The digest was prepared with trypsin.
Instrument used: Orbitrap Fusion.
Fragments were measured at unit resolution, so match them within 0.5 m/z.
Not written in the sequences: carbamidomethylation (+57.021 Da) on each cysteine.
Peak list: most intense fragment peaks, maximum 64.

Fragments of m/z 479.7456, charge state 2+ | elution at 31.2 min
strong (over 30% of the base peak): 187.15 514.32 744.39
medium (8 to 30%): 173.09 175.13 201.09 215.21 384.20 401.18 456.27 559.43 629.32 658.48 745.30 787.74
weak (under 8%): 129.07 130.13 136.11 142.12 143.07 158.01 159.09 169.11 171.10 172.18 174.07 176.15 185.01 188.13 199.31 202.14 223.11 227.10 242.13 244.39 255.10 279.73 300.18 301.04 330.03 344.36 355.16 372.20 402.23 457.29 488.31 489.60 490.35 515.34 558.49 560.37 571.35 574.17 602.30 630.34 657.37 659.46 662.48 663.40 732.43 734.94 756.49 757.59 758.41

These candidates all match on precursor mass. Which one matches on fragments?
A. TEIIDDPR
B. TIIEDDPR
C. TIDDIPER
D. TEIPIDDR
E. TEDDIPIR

C - TIDDIPER.

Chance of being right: 0.99
Fragment annotation:
y1	175.13
a2	187.15
b2	215.21
y3-NH3	384.20
y3	401.18
y3 M+1	402.23
y4	514.32
y4 M+1	515.34
y5	629.32
y5 M+1	630.34
y6	744.39
y6 M+1	745.30